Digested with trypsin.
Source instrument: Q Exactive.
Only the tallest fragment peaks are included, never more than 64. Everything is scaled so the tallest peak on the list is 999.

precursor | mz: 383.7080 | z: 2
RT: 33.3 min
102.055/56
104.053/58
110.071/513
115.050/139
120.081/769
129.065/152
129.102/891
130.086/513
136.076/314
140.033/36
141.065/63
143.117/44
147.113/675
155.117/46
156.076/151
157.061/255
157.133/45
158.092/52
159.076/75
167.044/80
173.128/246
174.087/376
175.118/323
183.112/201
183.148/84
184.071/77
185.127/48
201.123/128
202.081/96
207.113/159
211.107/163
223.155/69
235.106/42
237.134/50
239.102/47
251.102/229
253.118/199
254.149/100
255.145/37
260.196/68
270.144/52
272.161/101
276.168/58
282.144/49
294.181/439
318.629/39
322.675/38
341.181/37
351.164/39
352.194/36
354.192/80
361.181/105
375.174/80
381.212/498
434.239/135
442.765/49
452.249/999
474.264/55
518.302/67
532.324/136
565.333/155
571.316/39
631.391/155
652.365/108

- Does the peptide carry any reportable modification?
  Nope.

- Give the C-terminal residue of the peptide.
  It is lysine (K).

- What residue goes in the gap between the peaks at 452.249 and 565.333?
  Subtraction gives 113.084, which matches the residue mass of leucine or isoleucine (L/I) (113.084).

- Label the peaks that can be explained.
  y1+ = 147.113, y2+ = 294.181, y3+ = 381.212, y4+ = 452.249, y5+ = 565.333, y6+ = 652.365, b2+ = 202.081, y1-H2O+ = 129.102, y1-NH3+ = 130.086, y2-H2O+ = 276.168, y4-H2O+ = 434.239, b2-H2O+ = 184.071, a2+ = 174.087, int AS-H2O = 141.065, int LA-CO = 157.133, int AS = 159.076, int SL-CO = 173.128, int SL-H2O = 183.112, int LA = 185.127, int SL = 201.123, int SF-CO = 207.113, int SF = 235.106, int SLA-H2O = 254.149, int SLA = 272.161, Imm-F = 120.081

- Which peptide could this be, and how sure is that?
  NSLASFK [almost certain]

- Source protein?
  UDP-N-acetylmuramate--L-alanine ligase (murC, A0AA87TF50, Treponema medium), residues 352 to 358; the same sequence is also encoded elsewhere (other genes: 1).